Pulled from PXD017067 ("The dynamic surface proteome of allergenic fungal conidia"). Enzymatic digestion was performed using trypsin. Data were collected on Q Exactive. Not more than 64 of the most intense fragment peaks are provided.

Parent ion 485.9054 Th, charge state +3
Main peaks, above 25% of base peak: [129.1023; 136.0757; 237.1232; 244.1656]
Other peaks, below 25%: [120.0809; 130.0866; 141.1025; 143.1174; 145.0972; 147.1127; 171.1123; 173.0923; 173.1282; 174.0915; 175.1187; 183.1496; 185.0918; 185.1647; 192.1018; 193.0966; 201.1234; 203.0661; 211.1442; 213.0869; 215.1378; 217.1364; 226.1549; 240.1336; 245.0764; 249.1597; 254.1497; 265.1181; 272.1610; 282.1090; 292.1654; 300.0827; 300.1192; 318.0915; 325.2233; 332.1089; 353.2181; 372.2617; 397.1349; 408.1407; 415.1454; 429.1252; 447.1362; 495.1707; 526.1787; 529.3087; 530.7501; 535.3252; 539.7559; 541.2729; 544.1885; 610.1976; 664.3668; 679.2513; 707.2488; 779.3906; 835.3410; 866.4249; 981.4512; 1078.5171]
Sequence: TYLPDSDEYKPK
Est. probability: 0.99
Modified residues: none; Chemical formula: C66H98N14O23; Theoretical neutral mass: 1454.6929 Da; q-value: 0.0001; Precursor neutral mass: 1454.694 Da; Cleavage: one end was not made by the enzyme; Stretches of unproven order: T1-Y2
Peak labels: 147.1127: y1; 244.1656: y2; 372.2617: y3; 535.3252: y4; 664.3668: y5; 779.3906: y6; 866.4249: y7; 981.4512: y8; 539.7559: y9++; 265.1181: b2; 129.1023: y1-H2O; 130.0866: y1-NH3; 226.1549: y2-H2O; 530.7501: y9-H2O++; 237.1232: a2; 183.1496: internal LP-CO; 185.0918: internal PD-CO; 203.0661: internal DS; 211.1442: internal LP; 213.0869: internal PD; 245.0764: internal DE; 282.1090: internal PDS-H2O; 292.1654: internal YK; 300.0827: internal DSD-H2O; 300.1192: internal PDS; 318.0915: internal DSD; 332.1089: internal SDE; 408.1407: internal DEY; 415.1454: internal PDSD; 447.1362: internal DSDE; 495.1707: internal SDEY; 544.1885: internal PDSDE; 707.2488: internal PDSDEY; 136.0757: Y immonium